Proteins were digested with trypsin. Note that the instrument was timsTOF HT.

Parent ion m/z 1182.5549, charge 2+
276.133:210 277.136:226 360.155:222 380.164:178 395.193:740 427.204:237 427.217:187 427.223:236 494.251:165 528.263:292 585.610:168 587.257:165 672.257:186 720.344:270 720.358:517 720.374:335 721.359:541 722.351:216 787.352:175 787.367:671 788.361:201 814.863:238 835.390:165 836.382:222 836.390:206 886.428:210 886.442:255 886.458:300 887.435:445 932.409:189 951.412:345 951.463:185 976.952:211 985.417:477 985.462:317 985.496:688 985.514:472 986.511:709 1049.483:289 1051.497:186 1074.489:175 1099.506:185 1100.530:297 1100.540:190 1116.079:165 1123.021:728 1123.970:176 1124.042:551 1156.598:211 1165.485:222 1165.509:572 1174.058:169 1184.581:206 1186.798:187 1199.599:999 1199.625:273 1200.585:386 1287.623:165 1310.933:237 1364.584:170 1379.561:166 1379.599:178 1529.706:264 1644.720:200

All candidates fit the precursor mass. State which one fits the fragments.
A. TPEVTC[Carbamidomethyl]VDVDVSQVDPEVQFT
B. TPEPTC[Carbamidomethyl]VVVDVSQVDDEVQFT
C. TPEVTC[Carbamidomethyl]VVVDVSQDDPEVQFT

Chosen: C (TPEVTC[Carbamidomethyl]VVVDVSQDDPEVQFT).

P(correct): 0.99
Fragment annotation: 395.193 (y3+), 720.358 (y6+), 835.390 (y7+), 1165.509 (y10+), 1379.599 (y12+), 427.217 (b4+), 528.263 (b5+), 787.367 (b7+), 886.428 (b8+), 985.496 (b9+), 1100.530 (b10+), 1199.599 (b11+), 1529.706 (b14+), 1644.720 (b15+), 932.409 (y8-H2O+), 1174.058 (precursor-NH3++)